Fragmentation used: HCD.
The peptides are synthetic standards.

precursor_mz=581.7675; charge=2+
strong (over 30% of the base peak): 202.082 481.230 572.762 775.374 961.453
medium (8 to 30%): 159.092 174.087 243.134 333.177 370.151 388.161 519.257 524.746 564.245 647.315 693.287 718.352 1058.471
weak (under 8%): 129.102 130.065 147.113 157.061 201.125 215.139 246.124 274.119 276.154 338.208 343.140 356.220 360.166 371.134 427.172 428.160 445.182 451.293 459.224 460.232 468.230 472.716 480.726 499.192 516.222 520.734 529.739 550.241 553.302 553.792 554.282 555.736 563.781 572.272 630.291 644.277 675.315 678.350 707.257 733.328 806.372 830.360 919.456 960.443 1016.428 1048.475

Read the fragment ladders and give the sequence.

Precursor (2+) at m/z 581.7675: neutral mass 1161.520 Da.

y ions: C-terminus first, starting mass water plus a proton (19.018):
y1 147.113: +128.095 = K
y2 276.154: +129.041 = E
y3 333.177: +57.023 = G
y4 519.257: +186.080 = W
y5 647.315: +128.058 = Q
y6 718.352: +71.037 = A
y7 775.374: +57.022 = G
y8 961.453: +186.079 = W
Step from the final y ion to the whole peptide (MH+): 201.07 = a mass that would fit N + S

The b series is read from the N-terminus and starts from a proton (1.007):
b2 202.082: +201.075 = a mass that would fit N + S
b3 388.161: +186.079 = W
b4 445.182: +57.021 = G
b5 516.222: +71.040 = A
b6 644.277: +128.055 = Q
b7 830.360: +186.083 = W
b 1016.428: +186.068 = a mass that would fit W, or A + D, or E + G
From the final b ion to the whole peptide (MH+ minus water): 128.09 = K

That gives [201.075 Da]WGAQWGEK; these steps do not settle the rest.

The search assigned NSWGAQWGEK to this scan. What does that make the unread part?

NS weighs 201.075, for the gap of 201.075.
Peptide mass: 1161.520 Da (calculated).

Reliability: very high
Peak assignments:
- y1+ +K, 147.113
- y2+ +E, 276.154
- y3+ +G, 333.177
- y4+ +W, 519.257
- y5+ +Q, 647.315
- y6+ +A, 718.352
- y7+ +G, 775.374
- y8+ +W, 961.453
- y8++, 481.230
- y9++ +S, 524.746
- b2+ +NS, 202.082
- b3+ +W, 388.161
- b4+ +G, 445.182
- b5+ +A, 516.222
- b6+ +Q, 644.277
- b7+ +W, 830.360
- b9+ +GE, 1016.428
- y1-H2O+, 129.102
- y5-NH3+, 630.291
- y8-NH3++, 472.716
- b3-H2O+, 370.151
- b3-NH3+, 371.134
- b4-H2O+, 427.172
- b4-NH3+, 428.160
- b5-NH3+, 499.192
- a2+, 174.087
- a3+, 360.166
- parent-H2O++, 572.762
- internal SW-CO, 246.124
- internal SW, 274.119
- imm. W, 159.092